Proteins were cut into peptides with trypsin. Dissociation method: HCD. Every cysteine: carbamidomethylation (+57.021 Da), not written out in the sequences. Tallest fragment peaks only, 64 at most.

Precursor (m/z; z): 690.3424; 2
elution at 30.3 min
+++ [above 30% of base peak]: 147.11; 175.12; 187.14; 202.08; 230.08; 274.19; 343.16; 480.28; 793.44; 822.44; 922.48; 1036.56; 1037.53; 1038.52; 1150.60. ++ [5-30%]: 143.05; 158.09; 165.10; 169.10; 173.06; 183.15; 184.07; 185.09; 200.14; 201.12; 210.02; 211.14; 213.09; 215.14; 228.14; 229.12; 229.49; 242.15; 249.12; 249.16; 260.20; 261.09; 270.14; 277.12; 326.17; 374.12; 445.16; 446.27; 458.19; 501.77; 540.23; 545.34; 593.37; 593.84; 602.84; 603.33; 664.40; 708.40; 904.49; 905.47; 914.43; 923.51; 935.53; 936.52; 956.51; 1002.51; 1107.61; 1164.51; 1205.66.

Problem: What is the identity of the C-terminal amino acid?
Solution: That is lysine (K).

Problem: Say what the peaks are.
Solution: b2 (230.08); y9 (1037.53); y1 (147.11); a2 (202.08); y4 (480.28); y8 (922.48); y10 (1150.60); b3 (343.16); y7 (793.44); y2 (260.20); y6 (664.40); y8-H2O (904.49); y5 (593.37); int DEEA (445.16); int ALG (242.15); y8-NH3 (905.47); b4 (458.19); int DEE (374.12)

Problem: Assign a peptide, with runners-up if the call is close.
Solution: NDLDEEALGYIK - 0.99

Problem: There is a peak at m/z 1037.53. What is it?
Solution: Peak at m/z 1037.53, assigned y9: the last 9 residues (DEEALGYIK), charge 1+.

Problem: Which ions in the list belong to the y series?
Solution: y1, y2, y4, y5, y6, y7, y8, y9 and y10.

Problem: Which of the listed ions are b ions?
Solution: b2, b3 and b4.